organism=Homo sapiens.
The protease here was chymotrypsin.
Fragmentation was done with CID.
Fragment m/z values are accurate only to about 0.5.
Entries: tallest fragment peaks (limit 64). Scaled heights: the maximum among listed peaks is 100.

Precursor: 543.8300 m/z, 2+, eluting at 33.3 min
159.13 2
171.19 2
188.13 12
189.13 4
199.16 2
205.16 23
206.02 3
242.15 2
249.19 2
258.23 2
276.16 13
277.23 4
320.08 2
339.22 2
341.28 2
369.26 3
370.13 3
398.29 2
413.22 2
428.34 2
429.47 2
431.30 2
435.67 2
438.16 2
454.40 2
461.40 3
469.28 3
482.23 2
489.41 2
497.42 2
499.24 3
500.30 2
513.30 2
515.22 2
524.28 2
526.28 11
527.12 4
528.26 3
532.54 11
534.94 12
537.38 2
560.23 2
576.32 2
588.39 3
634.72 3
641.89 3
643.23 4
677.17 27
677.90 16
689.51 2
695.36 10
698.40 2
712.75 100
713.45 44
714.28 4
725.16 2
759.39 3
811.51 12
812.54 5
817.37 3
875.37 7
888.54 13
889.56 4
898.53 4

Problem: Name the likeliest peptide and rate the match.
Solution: VVAQTKAISGL
Confidence: 99%

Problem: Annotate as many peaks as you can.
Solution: {"y2": 189.13, "b2": 199.16, "y3": 276.16, "b4": 398.29, "b5-NH3": 482.23, "b5": 499.24, "precursor-H2O^2+": 534.94, "y6": 588.39, "y7": 689.51, "b7": 698.40, "b8": 811.51, "b8 isotope": 812.54, "y9": 888.54, "y9 isotope": 889.56, "b9": 898.53}